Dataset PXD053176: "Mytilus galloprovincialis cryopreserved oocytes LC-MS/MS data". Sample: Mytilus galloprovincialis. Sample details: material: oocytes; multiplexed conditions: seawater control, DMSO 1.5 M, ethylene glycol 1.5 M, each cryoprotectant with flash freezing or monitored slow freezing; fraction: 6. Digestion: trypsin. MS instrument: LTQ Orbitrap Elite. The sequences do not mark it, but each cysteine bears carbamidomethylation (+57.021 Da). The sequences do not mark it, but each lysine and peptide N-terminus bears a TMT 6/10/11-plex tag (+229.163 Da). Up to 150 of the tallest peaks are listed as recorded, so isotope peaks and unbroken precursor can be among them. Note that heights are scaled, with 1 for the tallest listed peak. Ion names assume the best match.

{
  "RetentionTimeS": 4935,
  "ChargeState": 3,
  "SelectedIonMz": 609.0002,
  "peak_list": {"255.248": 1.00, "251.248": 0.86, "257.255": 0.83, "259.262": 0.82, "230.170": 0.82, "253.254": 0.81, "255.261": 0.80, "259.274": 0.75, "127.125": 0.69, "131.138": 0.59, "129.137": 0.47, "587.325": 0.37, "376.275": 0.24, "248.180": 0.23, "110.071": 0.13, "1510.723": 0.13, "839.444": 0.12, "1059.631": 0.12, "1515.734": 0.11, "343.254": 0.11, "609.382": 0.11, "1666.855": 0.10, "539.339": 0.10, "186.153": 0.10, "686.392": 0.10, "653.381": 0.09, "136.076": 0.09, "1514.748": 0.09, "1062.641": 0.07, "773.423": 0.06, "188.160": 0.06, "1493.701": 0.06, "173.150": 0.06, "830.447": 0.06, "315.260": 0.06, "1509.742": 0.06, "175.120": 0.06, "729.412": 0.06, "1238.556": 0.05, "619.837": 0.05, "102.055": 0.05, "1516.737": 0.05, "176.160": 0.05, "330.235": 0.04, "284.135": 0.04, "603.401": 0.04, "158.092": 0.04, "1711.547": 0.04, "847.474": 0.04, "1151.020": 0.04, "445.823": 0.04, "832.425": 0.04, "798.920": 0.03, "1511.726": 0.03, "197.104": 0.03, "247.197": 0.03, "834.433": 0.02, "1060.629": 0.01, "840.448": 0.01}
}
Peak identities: E immonium = 102.055; tag reporter = 127.125; tag reporter = 129.137; tag reporter = 131.138; Y immonium = 136.076; tag ion = 230.170; a1 = 315.260; b1 = 343.254; y1 = 376.275; y2 = 539.339; b3 = 587.325; y9^2+ = 619.837; y3 = 653.381; b4 = 686.392; b5 = 773.423; b6 = 830.447; y5 = 839.444; y5 iso1 = 840.448
Peptide: LEDVSGRGENYK, strong, 90%
Calculated mass: 1823.9783 Da
Bonds covered: 9 of 11
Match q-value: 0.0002
Residues the ladder does not order: E2-D3, G8-E9